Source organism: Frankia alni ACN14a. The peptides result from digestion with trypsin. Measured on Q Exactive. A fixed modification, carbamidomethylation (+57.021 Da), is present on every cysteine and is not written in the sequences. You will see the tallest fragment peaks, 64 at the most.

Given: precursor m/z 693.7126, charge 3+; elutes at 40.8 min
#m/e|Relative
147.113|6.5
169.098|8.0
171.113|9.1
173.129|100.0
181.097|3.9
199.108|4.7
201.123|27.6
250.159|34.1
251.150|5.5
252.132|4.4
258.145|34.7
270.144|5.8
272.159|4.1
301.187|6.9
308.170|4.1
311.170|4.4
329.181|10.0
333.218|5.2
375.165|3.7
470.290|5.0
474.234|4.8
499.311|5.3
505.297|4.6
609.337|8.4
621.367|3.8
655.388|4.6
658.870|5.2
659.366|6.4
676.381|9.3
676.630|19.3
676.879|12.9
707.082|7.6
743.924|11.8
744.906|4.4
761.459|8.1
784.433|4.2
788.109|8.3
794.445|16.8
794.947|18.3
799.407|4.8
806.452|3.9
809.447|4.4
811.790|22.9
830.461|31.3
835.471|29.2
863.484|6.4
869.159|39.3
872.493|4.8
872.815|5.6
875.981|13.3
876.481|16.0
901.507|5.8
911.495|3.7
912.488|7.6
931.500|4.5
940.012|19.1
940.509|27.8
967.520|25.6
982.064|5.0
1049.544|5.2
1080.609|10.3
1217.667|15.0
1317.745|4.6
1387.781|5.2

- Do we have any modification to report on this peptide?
  None.

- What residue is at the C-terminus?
  It is lysine (K).

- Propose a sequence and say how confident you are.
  {"SLGAYTVAVHLHPEVTASVK": "99%"}

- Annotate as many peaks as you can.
  147.113 y1
171.113 LG internal
173.129 a2
201.123 b2
251.150 HL internal
258.145 b3
272.159 TVA internal
301.187 a4
308.170 AVH internal
311.170 b4-H2O
329.181 b4
333.218 y3
474.234 b5-H2O
505.297 y5
609.337 y11++
658.870 y12++
659.366 y12++ M+1
743.924 y14++
794.445 y15++
794.947 y15++ M+1
830.461 y8
875.981 y16++
876.481 y16++ M+1
911.495 y17++
931.500 y18-NH3++
940.012 y18++
940.509 y18++ M+1
967.520 y9
1080.609 y10
1217.667 y11
1387.781 y13

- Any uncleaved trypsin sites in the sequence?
  No.

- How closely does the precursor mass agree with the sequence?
  Theoretical m/z = 693.7126, thus error = 0.0 ppm.